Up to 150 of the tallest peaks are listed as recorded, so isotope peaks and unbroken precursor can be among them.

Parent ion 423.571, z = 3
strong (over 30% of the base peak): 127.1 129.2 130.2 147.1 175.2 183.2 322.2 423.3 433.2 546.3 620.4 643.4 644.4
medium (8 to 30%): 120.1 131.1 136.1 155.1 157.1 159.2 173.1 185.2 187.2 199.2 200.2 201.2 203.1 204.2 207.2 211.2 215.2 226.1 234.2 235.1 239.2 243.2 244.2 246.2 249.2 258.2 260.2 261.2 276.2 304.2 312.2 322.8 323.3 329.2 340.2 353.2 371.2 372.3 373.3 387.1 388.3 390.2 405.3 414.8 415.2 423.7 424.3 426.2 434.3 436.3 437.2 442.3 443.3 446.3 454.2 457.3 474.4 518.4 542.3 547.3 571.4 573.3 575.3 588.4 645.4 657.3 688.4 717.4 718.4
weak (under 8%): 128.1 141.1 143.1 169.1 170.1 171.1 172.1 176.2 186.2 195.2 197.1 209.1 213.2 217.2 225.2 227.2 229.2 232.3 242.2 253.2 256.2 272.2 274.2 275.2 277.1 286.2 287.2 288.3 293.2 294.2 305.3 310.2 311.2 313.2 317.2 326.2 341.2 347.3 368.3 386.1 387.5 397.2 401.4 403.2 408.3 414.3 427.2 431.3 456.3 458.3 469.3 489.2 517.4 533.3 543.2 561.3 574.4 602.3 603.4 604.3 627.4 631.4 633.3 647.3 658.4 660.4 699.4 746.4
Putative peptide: NTHTINNTIIK
Conf.: 90%
Formula: C54H93N17O18 | Calculated monoisotopic mass: 1267.6884 Da | Matched intensity: 10% | Cleavages seen: 7 of 10 | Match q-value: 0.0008 | Protein match: NAD-dependent epimerase/dehydratase (Nmar_0121, A9A160) | Residues: 38-48
Peak assignments: {"129.2": "y1-H2O", "147.1": "y1", "260.2": "y2", "373.3": "y3", "474.4": "y4", "588.4": "y5", "353.2": "b3", "454.2": "b4"}

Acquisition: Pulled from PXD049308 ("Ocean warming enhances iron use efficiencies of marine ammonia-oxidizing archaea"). Sample source (organism): Nitrosopumilus maritimus SCM1. Conditions of this sample: strain: SCM1; material: whole cells; medium: trace metal clean medium with 1 mM ammonia. The digesting enzyme was trypsin. Data acquired on Orbitrap Fusion. Fragments were measured at unit resolution, so match them within 0.5 m/z.